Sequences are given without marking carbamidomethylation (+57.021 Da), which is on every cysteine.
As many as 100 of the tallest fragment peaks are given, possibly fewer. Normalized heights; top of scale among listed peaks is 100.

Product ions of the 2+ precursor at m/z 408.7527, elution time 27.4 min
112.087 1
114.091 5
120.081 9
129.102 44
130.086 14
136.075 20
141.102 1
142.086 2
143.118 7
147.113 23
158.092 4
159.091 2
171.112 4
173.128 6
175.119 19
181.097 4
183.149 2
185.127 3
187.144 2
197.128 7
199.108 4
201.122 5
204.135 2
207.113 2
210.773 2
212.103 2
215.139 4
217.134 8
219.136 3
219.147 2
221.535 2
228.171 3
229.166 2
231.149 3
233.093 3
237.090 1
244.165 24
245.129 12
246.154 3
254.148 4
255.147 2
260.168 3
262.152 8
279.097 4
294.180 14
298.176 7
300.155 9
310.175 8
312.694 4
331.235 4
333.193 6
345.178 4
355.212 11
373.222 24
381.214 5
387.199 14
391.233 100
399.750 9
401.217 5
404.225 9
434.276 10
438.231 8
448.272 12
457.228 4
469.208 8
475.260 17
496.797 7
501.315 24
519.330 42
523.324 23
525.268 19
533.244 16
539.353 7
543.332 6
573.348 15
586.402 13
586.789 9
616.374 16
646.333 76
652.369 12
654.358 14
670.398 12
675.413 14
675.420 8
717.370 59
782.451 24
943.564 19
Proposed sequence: (+27.99)-LGVKPFK
Estimated confidence: 0.90
Calculated mass: 815.4905 Da; Share of listed intensity explained: 37%; Bonds covered: 6 of 6; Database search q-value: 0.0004; Neutral mass: 815.491 Da; Order taken from the database: none
Peak annotations:
114.091	a1
120.081	imm. F
129.102	y1-H2O
130.086	y1-NH3
142.086	b1
147.113	y1
171.112	a2
181.097	b2-H2O
199.108	b2
260.168	y4++
294.180	y2
298.176	b3
373.222	y3-H2O
391.233	y3
399.750	p-H2O++
501.315	y4-H2O
519.330	y4
523.324	b5
670.398	b6
675.420	y6

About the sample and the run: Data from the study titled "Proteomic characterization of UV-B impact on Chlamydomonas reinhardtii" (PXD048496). Organism: Chlamydomonas reinhardtii. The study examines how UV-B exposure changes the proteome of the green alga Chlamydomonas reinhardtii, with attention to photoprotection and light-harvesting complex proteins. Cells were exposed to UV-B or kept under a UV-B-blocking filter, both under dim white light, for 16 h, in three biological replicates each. Conditions of this sample: material: cells, membrane-enriched pellet; treatment: UV-B; time: 16 h; medium: High Salt Medium. Protease: trypsin. The peptides were measured on Q Exactive HF.